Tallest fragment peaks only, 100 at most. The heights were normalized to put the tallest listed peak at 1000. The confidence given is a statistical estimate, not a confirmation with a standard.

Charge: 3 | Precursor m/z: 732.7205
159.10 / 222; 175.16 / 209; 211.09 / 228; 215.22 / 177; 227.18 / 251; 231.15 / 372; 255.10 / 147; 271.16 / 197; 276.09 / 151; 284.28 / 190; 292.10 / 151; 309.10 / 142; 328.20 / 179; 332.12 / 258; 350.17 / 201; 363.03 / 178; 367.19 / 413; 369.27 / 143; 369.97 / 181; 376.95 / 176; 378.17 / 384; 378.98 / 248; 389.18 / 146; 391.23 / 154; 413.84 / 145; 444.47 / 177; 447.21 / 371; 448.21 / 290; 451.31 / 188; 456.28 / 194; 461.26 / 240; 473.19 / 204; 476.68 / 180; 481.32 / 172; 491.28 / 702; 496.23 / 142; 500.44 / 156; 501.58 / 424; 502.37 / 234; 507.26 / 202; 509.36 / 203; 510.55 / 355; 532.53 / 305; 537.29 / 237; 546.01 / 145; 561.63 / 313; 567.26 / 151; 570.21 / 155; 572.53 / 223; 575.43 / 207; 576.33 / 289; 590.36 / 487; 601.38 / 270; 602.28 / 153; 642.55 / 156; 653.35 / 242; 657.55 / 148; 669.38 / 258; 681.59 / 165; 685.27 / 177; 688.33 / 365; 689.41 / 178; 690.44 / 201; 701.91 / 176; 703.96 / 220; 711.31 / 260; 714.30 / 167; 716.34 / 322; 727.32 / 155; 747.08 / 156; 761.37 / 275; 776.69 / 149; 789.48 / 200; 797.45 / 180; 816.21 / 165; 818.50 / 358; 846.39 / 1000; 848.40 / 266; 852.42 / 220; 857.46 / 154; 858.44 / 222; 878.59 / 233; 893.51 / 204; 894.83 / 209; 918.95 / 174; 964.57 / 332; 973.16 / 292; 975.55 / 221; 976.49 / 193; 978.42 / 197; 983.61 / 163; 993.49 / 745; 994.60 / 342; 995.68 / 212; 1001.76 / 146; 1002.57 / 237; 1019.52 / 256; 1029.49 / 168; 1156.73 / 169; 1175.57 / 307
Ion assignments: y1 175.16; b2 231.15; y2 276.09; a3 350.17; b3 378.17; y4 447.21; b4 491.28; b10++ 510.55; b11++ 546.01; y5 575.43; b5 590.36; y6 688.33; y6 M+1 689.41; y7 789.48; b7 818.50; y8 846.39; b8-H2O 857.46; y19++ 983.61; y9 993.49; y9 M+1 994.60; b10 1019.52
Interpretation: (+26)-FGFIVIDGSGALFGTLQGNTR
Chance of being right: 85%
Other possibilities: none of these, probability 15%
Calculated mass: 2195.1375 Da
Matched intensity: 31%
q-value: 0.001
Measured neutral mass: 2195.140 Da
Order taken from the database: F1-G2, I6-D7, G8-G10, G18-N19

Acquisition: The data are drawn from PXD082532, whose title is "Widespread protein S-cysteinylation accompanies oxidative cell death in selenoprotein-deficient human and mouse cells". Species in the dataset: Homo sapiens and Mus musculus. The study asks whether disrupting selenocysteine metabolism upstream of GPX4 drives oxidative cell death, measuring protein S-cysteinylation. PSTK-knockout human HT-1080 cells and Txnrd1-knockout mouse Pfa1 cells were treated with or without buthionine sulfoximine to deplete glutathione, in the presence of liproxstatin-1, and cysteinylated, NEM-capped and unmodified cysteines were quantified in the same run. In situ TCA precipitation, lysis with NEM thiol blocking, acetone re-precipitation, in-gel trypsin digestion; C18 nanoLC 130-min gradient, Orbitrap Fusion Lumos with FAIMS (-40/-55/-70 V), DDA with HCD and ion-trap MS2. Sample details: extract: in-gel tryptic digest. Digest: trypsin. MS instrument: Orbitrap Fusion Lumos | fragmentation: HCD. Fragments were measured at unit resolution, so match them within 0.5 m/z.